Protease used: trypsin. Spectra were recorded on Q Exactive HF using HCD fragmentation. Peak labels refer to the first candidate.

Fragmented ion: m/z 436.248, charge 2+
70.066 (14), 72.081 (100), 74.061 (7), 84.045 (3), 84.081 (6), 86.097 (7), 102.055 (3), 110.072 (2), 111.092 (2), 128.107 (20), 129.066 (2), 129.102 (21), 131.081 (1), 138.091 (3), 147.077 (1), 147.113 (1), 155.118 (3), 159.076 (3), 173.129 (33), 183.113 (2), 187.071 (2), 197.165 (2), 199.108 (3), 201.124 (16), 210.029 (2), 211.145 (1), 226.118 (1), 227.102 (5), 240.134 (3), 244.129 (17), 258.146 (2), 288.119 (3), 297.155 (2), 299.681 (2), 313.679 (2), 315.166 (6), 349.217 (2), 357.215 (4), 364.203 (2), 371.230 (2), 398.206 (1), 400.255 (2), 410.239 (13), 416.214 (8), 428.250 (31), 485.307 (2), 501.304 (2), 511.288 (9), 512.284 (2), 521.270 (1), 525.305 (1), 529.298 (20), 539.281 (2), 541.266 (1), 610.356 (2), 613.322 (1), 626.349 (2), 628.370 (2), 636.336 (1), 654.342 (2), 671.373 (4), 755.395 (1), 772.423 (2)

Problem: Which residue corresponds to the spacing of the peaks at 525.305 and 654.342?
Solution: The observed gap, 129.037, agrees with the residue mass of glutamate (E), 129.043.

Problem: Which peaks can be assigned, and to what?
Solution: 70.066 immonium P, 72.081 immonium V, 74.061 a1, 84.045 immonium E-H2O, 84.081 immonium K-NH3, 102.055 immonium E, 129.102 y1-H2O, 147.113 y1, 173.129 a2, 183.113 b2-H2O, 199.108 int. PE-CO, 201.124 b2, 227.102 int. PE, 400.255 a4, 410.239 b4-H2O, 428.250 b4, 525.305 b5, 626.349 a6, 636.336 b6-H2O, 654.342 b6, 671.373 y6

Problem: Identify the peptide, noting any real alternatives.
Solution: TVQVPEAK
Assignment confidence: 90%

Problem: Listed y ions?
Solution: y1 and y6.

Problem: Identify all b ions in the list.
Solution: b2, b4, b5 and b6.

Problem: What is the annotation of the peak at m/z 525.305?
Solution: It is b5 at m/z 525.305: the first 5 residues (TVQVP), charge 1+.